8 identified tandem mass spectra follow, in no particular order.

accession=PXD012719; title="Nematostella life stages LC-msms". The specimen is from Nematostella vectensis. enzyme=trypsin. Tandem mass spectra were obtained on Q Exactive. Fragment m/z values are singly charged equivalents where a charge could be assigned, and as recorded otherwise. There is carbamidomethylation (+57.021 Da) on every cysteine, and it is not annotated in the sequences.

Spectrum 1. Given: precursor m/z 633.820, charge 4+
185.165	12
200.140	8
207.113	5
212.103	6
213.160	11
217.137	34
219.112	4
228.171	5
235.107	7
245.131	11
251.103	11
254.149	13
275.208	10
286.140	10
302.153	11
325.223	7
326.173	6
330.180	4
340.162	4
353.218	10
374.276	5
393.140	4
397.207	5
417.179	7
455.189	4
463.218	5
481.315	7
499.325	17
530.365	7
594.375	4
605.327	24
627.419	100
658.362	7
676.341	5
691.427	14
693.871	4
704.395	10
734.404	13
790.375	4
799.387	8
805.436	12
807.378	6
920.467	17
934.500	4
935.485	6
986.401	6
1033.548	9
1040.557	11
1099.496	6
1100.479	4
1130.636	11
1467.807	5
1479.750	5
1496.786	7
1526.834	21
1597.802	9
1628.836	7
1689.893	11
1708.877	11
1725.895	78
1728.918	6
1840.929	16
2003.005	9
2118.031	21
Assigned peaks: 275.208: y2; 374.276: y3; 530.365: y5; 627.419: y6; 693.871: y12²⁺; 1628.836: y14; 1725.895: y15; 920.467: y16²⁺; 2003.005: y17; 2118.031: y18; 245.131: b2; 302.153: b3; 807.378: b7; 1496.786: y13-H2O; 1708.877: y15-NH3; 217.137: a2; 212.103: int NP; 228.171: int VK; 254.149: int PGV; 286.140: int GID; 340.162: int PNQ; 353.218: int PGVV; 393.140: int DYN; 417.179: int MGID; 455.189: int PNQD; 481.315: int PGVVK
Possible peptides:
- IMGIDYNPNQDCKDQIPGVVKK | 99%
PTMs: only the fixed ones | Calculated mass: 2531.2512 Da | Share of listed intensity explained: 55% | Bond coverage: 12 of 21 | Source protein: SEA domain-containing protein (NEMVEDRAFT_v1g237766, A7RF02) | Location: 192-213 | Observed mass: 2531.251 Da

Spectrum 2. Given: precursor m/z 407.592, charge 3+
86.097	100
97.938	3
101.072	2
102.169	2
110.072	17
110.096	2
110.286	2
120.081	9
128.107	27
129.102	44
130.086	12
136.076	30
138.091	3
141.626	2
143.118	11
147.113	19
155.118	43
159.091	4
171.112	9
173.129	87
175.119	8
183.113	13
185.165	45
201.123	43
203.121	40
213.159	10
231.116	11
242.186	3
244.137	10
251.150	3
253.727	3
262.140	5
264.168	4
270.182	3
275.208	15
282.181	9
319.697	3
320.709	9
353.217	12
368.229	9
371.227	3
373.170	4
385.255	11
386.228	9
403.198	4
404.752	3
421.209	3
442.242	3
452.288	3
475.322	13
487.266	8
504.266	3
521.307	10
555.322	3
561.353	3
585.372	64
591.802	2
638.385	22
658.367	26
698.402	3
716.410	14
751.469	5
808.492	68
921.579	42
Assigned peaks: 147.113: y1; 275.208: y2; 475.322: y4; 638.385: y5; 319.697: y5²⁺; 751.469: y6; 808.492: y7; 404.752: y7²⁺; 921.579: y8; 561.353: y10²⁺; 201.123: b2; 129.102: y1-H2O; 130.086: y1-NH3; 183.113: b2-H2O; 282.181: b3-H2O; 452.288: b5-H2O; 173.129: a2; 143.118: int IG-CO; 171.112: int IG; 185.165: int VI-CO; 213.159: int VI; 242.186: int IK; 270.182: int VIG; 371.227: int TVIG; 421.209: int GIYS; 86.097: L/I immonium; 136.076: Y immonium
Possible peptides:
- VTVIGIYSIKK | 99%
PTMs: none | Calculated mass: 1219.7540 Da | Share of listed intensity explained: 61% | Bond coverage: 9 of 10 | Source protein: DNA replication licensing factor MCM5 (NEMVEDRAFT_v1g238608, A7RIT1) | Location: 259-269 | Observed mass: 1219.754 Da

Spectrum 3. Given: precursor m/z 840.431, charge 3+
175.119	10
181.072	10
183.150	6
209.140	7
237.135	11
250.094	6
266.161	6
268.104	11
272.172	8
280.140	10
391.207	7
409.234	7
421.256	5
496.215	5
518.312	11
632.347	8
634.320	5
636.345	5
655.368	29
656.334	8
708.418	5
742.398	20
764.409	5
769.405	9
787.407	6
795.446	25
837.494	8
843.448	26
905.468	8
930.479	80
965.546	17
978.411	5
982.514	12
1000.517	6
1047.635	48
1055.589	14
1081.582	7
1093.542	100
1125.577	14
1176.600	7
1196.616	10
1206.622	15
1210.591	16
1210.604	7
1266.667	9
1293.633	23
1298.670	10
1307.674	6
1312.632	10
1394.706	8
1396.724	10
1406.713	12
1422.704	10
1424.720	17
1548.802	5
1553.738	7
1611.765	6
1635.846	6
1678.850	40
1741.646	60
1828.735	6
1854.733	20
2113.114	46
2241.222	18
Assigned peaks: 175.119: y1; 272.172: y2; 409.234: y3; 708.418: y6; 795.446: y7; 965.546: y9; 1125.577: y10; 1196.616: y11; 518.312: b5; 1176.600: b11; 1394.706: b13; 1611.765: b15
Possible peptides:
- GKGFKGEDLPFFACGISSVIHPR | 90%
PTMs: only the fixed ones | Calculated mass: 2518.2791 Da | Share of listed intensity explained: 13% | Bond coverage: 11 of 22 | Source protein: coproporphyrinogen oxidase (NEMVEDRAFT_v1g229388, A7S4S5) | Location: 95-117 | Observed mass: 2518.271 Da

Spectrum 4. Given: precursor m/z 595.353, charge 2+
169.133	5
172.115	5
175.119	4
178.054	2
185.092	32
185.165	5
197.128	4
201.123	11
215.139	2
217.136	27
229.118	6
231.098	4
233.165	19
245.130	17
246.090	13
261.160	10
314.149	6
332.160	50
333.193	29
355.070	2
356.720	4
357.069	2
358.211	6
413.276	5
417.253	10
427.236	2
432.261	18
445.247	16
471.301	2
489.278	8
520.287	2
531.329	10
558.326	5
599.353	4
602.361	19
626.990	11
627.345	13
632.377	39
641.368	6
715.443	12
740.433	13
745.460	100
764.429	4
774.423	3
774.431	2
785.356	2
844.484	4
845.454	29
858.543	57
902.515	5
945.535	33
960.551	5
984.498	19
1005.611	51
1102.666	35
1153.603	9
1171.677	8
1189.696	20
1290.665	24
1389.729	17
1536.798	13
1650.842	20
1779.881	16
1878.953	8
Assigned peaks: 333.193: y2; 432.261: y3; 531.329: y4; 632.377: y5; 745.460: y6; 858.543: y7; 1005.611: y8; 1102.666: y9; 185.092: b2; 332.160: b3; 445.247: b4; 558.326: b5; 314.149: b3-H2O; 427.236: b4-H2O; 641.368: b6-H2O; 740.433: b7-H2O; 417.253: a4; 1189.696: p; 197.128: int LT-H2O; 201.123: int TV; 215.139: int LT; 217.136: int PF-CO; 233.165: int FI-CO; 245.130: int PF; 261.160: int FI; 358.211: int PFI; 413.276: int LTVV
Possible peptides:
- SPFILTVVWK | 99%
PTMs: none | Calculated mass: 1188.6907 Da | Share of listed intensity explained: 64% | Bond coverage: 8 of 9 | Source protein: AIMP2 thioredoxin-like domain-containing protein (NEMVEDRAFT_v1g240787, A7RUH6) | Location: 155-164 | Observed mass: 1188.691 Da

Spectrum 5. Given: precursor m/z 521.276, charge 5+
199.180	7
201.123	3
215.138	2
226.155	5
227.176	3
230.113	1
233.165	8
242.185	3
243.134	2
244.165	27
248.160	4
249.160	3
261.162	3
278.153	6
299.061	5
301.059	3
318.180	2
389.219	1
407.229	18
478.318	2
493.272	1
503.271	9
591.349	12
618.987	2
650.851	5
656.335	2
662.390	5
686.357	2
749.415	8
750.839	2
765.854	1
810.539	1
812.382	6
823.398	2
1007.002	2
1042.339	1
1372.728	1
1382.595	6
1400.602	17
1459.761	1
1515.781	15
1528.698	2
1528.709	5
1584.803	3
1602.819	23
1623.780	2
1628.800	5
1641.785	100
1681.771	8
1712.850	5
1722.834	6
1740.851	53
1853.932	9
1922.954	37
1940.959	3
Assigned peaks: 244.165: y2; 407.229: y3; 591.349: y5; 662.390: y6; 749.415: y7; 242.185: b2; 1641.785: b14; 1740.851: b15; 1853.932: b16; 1940.959: b17; 226.155: y2-H2O; 389.219: y3-H2O; 686.357: b6-H2O; 1623.780: b14-H2O; 812.382: b14-H2O²⁺; 1722.834: b15-H2O; 1922.954: b17-H2O; 1712.850: a15; 201.123: int SI; 230.113: int SAA
Possible peptides:
- LKEEFGDHSIRDVDVLSAALYPK | 90%
PTMs: none | Calculated mass: 2601.3439 Da | Share of listed intensity explained: 65% | Bond coverage: 8 of 22 | Observed mass: 2601.344 Da

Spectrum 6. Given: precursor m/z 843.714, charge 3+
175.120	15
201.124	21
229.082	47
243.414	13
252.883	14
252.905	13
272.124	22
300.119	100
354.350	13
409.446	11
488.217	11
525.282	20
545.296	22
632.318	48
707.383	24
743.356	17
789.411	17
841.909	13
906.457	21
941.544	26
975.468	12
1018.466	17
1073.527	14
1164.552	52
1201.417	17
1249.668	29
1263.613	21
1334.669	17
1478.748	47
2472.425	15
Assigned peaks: 545.296: y5; 632.318: y6; 1164.552: y10; 1263.613: y11; 1334.669: y12; 229.082: b2; 300.119: b3; 743.356: y7-NH3; 789.411: y14-NH3²⁺; 975.468: y17-H2O²⁺; 272.124: a3
Possible peptides:
- [Acetyl]-ADAFDEEDLFAVFEQQSPATEK | 90%
PTMs: acetylation on the N-terminus | Calculated mass: 2528.1231 Da | Share of listed intensity explained: 52% | Bond coverage: 7 of 21 | Source protein: Exosome RNA helicase MTR4 (NEMVEDRAFT_v1g234599, A7RX65) | Location: 2-23 | Observed mass: 2528.120 Da

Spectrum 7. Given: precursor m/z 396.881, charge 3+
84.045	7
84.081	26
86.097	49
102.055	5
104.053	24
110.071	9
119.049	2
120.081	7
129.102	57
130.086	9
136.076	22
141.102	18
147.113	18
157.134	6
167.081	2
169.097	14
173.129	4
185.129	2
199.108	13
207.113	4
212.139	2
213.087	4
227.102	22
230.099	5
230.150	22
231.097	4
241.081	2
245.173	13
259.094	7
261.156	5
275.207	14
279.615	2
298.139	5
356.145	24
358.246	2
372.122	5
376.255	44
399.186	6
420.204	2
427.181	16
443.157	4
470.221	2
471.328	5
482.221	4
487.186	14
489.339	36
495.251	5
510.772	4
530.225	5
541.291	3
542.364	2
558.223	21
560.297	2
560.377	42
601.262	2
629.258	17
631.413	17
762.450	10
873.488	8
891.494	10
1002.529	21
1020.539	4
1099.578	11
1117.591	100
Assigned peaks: 147.113: y1; 275.207: y2; 376.255: y3; 489.339: y4; 245.173: y4²⁺; 560.377: y5; 631.413: y6; 762.450: y7; 891.494: y8; 1020.539: y9; 510.772: y9²⁺; 1117.591: y10; 169.097: b2; 298.139: b3; 427.181: b4; 558.223: b5; 629.258: b6; 129.102: y1-H2O; 130.086: y1-NH3; 358.246: y3-H2O; 471.328: y4-H2O; 542.364: y5-H2O; 873.488: y8-H2O; 1002.529: y9-H2O; 1099.578: y10-H2O; 141.102: a2; 399.186: a4; 530.225: a5; 601.262: a6; 157.134: int AL-CO; 185.129: int AL; 199.108: int PE-CO; 212.139: int TK-H2O; 227.102: int PE; 230.150: int TK; 231.097: int EE-CO; 241.081: int EE-H2O; 259.094: int EE; 356.145: int PEE; 487.186: int PEEM; 84.045: E-H2O immonium; 84.081: K-NH3 immonium; 86.097: L/I immonium; 102.055: E immonium; 104.053: M immonium
Possible peptides:
- APEEMAALTKK | 99%
PTMs: none | Calculated mass: 1187.6220 Da | Share of listed intensity explained: 89% | Bond coverage: 10 of 10 | Source protein: 14-3-3 domain-containing protein (NEMVEDRAFT_v1g165473, A7S252) | Location: 77-87 | Observed mass: 1187.621 Da

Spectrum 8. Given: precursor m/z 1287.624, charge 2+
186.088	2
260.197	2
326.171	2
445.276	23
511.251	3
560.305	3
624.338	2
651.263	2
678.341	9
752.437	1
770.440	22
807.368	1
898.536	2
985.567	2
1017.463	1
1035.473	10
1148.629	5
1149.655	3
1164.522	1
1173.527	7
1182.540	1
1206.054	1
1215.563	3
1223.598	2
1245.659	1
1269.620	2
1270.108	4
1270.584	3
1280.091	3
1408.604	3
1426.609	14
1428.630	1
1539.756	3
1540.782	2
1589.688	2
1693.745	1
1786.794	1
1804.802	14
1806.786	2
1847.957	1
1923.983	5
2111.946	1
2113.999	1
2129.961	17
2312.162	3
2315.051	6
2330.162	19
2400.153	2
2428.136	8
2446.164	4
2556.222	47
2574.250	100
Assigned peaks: 260.197: y2; 445.276: y4; 560.305: y5; 770.440: y7; 898.536: y8; 985.567: y9; 1148.629: y10; 1539.756: y13; 1923.983: y16; 2330.162: y19; 651.263: b5; 807.368: b6; 1035.473: b8; 1164.522: b9; 1426.609: b11; 1589.688: b12; 1804.802: b14; 2129.961: b17; 2315.051: b19; 2428.136: b20; 752.437: y7-H2O; 1245.659: y11-H2O; 2312.162: y19-H2O; 1017.463: b8-H2O; 1408.604: b11-H2O; 1786.794: b14-H2O; 2111.946: b17-H2O; 1206.054: b20-NH3²⁺; 2574.250: p; 186.088: int GQ; 326.171: int PLD; 511.251: int PLDGQ; 624.338: int PLDGQI
Possible peptides:
- EDYKDRIDEFDYSKPLDGQIK | 99%
PTMs: none | Calculated mass: 2573.2286 Da | Share of listed intensity explained: 74% | Bond coverage: 13 of 20 | Source protein: succinate dehydrogenase (NEMVEDRAFT_v1g113343, A7SCJ3) | Location: 576-596 | Observed mass: 2573.233 Da